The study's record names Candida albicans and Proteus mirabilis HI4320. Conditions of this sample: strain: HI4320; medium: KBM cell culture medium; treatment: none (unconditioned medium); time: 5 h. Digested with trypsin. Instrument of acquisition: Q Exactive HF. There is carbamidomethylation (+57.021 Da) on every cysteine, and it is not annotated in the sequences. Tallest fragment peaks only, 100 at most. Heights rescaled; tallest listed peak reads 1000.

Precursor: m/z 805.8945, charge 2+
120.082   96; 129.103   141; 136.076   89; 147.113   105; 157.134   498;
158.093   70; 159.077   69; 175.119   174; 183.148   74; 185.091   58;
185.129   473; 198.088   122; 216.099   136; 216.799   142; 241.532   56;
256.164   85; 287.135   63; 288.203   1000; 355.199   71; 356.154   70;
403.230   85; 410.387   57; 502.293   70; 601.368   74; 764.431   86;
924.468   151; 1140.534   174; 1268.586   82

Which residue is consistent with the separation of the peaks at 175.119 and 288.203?
The spacing comes out at 113.084. That corresponds to leucine or isoleucine (L/I), residue mass 113.084.

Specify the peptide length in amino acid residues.
15 residues.

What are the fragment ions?
- y1, 175.119
- y2, 288.203
- y3, 403.230
- y4, 502.293
- y5, 601.368
- y6, 764.431
- y7, 924.468
- y9, 1140.534
- y11, 1268.586
- b2, 185.129
- b3, 256.164
- y1-NH3, 158.093
- a2, 157.134
- int(AS), 159.077
- int(ASG-H2O), 198.088
- int(ASG), 216.099
- int(ASGA), 287.135
- imm Y, 136.076

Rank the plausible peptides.
ALASGASECYVVDLR
Confidence: confident, 99%

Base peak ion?
The peak at m/z 288.203 is assigned to y2, which represents the last 2 residues (LR), charge 1+.